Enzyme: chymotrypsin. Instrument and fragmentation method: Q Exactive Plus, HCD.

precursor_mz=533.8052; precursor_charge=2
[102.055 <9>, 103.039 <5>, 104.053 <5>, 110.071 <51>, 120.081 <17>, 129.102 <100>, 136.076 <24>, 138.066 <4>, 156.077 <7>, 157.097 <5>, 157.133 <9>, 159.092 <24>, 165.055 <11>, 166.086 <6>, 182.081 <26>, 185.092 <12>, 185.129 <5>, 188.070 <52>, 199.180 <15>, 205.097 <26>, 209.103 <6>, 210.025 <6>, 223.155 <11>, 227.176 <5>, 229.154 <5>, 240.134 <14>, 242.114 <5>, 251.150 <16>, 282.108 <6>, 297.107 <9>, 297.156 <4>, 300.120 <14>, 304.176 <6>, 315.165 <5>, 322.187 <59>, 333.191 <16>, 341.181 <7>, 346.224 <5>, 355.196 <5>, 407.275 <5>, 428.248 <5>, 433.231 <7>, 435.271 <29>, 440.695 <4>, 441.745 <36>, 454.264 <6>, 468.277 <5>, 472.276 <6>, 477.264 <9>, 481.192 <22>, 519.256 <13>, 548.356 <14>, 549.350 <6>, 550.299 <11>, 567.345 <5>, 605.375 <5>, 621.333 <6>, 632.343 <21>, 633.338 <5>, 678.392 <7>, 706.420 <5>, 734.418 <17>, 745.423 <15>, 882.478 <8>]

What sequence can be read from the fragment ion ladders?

The precursor appears at m/z 533.8052 with charge 2+; its neutral mass is 1065.596 Da.

The y series is read from the C-terminus and starts from water plus a proton (19.018):
y1 205.097: +186.079 = W
y2 333.191: +128.094 = K
y ion 519.256: +186.065 = a gap (could be W, or A + D, or E + G, in either order)
y ion 632.343: +113.087 = L/I
y ion 745.423: +113.080 = L/I
y ion 882.478: +137.055 = H
Between the last y ion and the whole peptide (MH+): 184.13 = a gap (could be A + L/I, in either order)

b series, reading in from the N-terminus, initial value a proton (1.007):
b2 185.129: +184.122 = a gap (could be A + L/I, in either order)
b3 322.187: +137.058 = H
b4 435.271: +113.084 = L/I
b5 548.356: +113.085 = L/I
b6 605.375: +57.019 = G
b7 734.418: +129.043 = E
What is left from the last b ion to MH+ less water: 314.17 = a gap (could be K + W, in either order)

These singly charged ions give only part of the sequence: (184.122 Da)HLLGEKW. I and L are not distinguished.

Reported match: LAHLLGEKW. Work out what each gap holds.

184.122 = LA (calculated 184.121)
Total: 1065.597 Da calculated, 1065.596 Da from the precursor.

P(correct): 99%
Fragment assignments: 205.097 y1 | 333.191 y2 | 519.256 y4 | 632.343 y5 | 745.423 y6 | 882.478 y7 | 441.745 y7^2 | 477.264 y8^2 | 185.129 b2 | 322.187 b3 | 435.271 b4 | 548.356 b5 | 605.375 b6 | 734.418 b7 | 433.231 y7-NH3^2 | 304.176 b3-H2O | 157.133 a2 | 407.275 a4 | 706.420 a7 | 199.180 LL-CO internal | 209.103 AH internal | 223.155 HL-CO internal | 227.176 LL internal | 251.150 HL internal | 297.156 GEK-H2O internal | 315.165 GEK internal | 428.248 LGEK internal | 102.055 E immonium | 110.071 H immonium | 159.092 W immonium